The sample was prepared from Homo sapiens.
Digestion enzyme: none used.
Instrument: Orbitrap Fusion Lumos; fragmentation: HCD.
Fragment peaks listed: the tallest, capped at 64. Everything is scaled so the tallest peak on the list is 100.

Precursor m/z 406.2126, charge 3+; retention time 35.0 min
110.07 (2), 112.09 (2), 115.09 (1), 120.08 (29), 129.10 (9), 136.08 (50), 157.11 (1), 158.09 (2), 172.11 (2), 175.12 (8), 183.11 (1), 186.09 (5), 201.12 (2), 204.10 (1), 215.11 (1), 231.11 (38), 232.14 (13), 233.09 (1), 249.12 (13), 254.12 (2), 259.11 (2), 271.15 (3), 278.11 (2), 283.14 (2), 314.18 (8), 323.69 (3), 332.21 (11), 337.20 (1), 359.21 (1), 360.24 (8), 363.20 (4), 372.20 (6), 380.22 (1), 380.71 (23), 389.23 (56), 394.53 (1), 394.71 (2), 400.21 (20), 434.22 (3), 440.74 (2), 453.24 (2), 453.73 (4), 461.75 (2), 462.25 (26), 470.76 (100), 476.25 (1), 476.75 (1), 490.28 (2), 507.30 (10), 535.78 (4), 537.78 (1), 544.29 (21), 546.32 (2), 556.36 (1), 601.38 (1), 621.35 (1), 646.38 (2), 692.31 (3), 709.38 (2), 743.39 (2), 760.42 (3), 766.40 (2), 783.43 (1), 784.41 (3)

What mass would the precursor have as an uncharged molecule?
M = (m/z − 1.00728) × 3 = 1215.616 Da.

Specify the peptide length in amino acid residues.
It contains 9 residues.

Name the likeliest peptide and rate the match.
EFYNRFKGR - very high

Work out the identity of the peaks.
y1 at 175.12, y2 at 232.14, y3 at 360.24, y4 at 507.30, y5++ at 332.21, y6++ at 389.23, y7++ at 470.76, y7+++ at 314.18, y8++ at 544.29, y8+++ at 363.20, y1-H2O at 157.11, y1-NH3 at 158.09, y2-NH3 at 215.11, y3-NH3++ at 172.11, y4-NH3 at 490.28, y5-NH3 at 646.38, y5-NH3++ at 323.69, y6-NH3 at 760.42, y6-NH3++ at 380.71, y7-NH3++ at 462.25, y8-NH3++ at 535.78, b2-H2O at 259.11, b5-H2O at 692.31, a2 at 249.12, precursor-H2O+++ at 400.21, internal-NR at 271.15, internal-YN at 278.11, internal-YNR at 434.22, immonium R-NH3 at 112.09, immonium F at 120.08, immonium Y at 136.08